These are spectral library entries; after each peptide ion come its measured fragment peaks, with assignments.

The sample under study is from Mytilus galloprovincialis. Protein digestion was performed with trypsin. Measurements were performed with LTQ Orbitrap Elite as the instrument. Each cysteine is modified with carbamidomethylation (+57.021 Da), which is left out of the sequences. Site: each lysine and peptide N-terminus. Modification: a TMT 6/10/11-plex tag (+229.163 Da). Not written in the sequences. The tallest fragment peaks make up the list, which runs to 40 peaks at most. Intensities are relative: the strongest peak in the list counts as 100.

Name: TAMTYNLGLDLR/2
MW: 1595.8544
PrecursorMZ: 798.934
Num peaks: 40
110.071 10
136.076 14 Imm-Y
156.113 9
158.092 8 y1-17
173.149 8
175.119 42 y1
186.153 5
188.159 7
201.123 9
230.170 58 whole tag
248.181 5
253.241 58
253.254 58
255.248 81
255.260 64
259.262 32
259.274 49
261.268 54
271.177 11 y2-17
288.203 100 y2
303.222 14 a1
331.218 17 b1
374.260 8 a2
376.276 8
386.202 5 y3-17
402.255 21 b2
533.294 18 b3
634.344 24 b4
686.415 7 y6
716.422 5
783.432 5 y7-17
911.448 22 b6
1081.549 6 b8
1195.608 5 y10
1266.631 8 y11
1438.715 8
1440.725 7
1441.738 13
1442.763 14
1587.130 5
Reliability: confident, 99%

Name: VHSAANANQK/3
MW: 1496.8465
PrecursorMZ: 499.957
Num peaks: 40
110.071 30 Imm-H
186.087 12 internal AN
219.655 24
230.170 72 whole tag
248.181 17
251.247 40
253.242 40
253.254 90
255.248 39
255.261 60
257.255 30
257.267 12
259.261 32
261.269 28
289.683 9
298.688 9
301.244 22 a1
303.681 18 b4-18^2
312.687 18 b4^2
329.239 36 b1
376.275 40 y1
466.298 100 b2
487.306 13 y2-17
504.333 21 y2
525.335 29 a3
535.319 46 b3-18
553.329 79 b3
584.321 7
596.369 11 a4
601.349 10 y3-17
618.378 25 y3
624.363 14 b4
629.341 7
689.415 7 y4
695.401 12 b5
779.459 9
809.435 20 b6
933.575 10
1114.546 6
1344.964 6
Reliability: confident, 99%

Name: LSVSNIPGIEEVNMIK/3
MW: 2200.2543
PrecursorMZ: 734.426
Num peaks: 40
155.081 20 internal PG
182.092 7
230.170 21 whole tag
240.170 8
251.247 23
253.254 27
255.248 20
255.261 17
257.255 15
259.092 5 internal EE
259.262 9
259.274 9
261.269 20
268.165 13 internal IPG
343.255 6 b1
376.275 37 y1
397.208 17 internal PGIE
430.287 9 b2
430.367 5
489.359 21 y2
526.250 7 internal PGIEE
529.354 16 b3
598.375 9 b4-18
616.386 29 b4
620.398 12 y3
702.436 19 a5
712.420 13 b5-18
730.429 100 b5
815.516 18 a6
833.511 7 y5
843.515 48 b6
886.793 5
997.588 9 b8
1110.008 7
1180.294 5
1369.304 5
1434.434 5
1536.480 6
1908.108 6
1920.387 7
Reliability: confident, 99%

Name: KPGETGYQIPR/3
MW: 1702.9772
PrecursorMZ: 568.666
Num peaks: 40
101.071 10 Imm-Q
136.076 23 Imm-Y
173.150 10
175.119 20 y1
186.153 10
188.160 8
230.170 100 whole tag
247.197 13
253.242 94
253.254 99
255.145 40 y2-17
255.248 100
255.261 96
257.255 49
257.267 42
259.262 48
261.269 43
272.172 23 y2
432.311 17
536.841 9
559.433 42 a1
587.428 12 b1
733.312 11
733.399 9 y6
834.446 20 y7
971.592 10 b5
1006.557 9
1020.516 11 y9
1028.602 41
1117.562 78 y10
1136.661 10
1163.671 33
1191.678 17 b7
1208.698 9
1291.732 9
1391.702 10
1393.752 14
1395.743 17
1546.847 8
1549.865 24
Reliability: confident, 99%

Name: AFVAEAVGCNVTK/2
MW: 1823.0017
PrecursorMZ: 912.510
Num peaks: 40
120.081 4 Imm-F
173.150 4
186.153 7
188.159 6
201.087 4 internal AE
218.060 4 internal GC
229.167 4
230.170 81 whole tag
253.242 76
253.254 42
255.249 100
255.261 64
257.268 60
259.275 82
272.125 4 internal AEA
273.213 25 a1
301.208 58 b1
332.104 4 internal GCN
376.276 21 y1
420.282 21 a2
431.172 4 internal VGCN
448.276 67 b2
477.324 21 y2
519.349 16 a3
547.344 40 b3
576.392 12 y3
618.380 30 b4
690.434 6 y4
719.427 12 a5
747.424 54 b5
818.461 37 b6
850.459 4 y5
907.485 15 y6
917.534 8 b7
974.545 4 b8
1006.551 11 y7
1077.586 8 y8
1248.618 5 b10
1277.660 5 y10
1666.878 5
Reliability: confident, 99%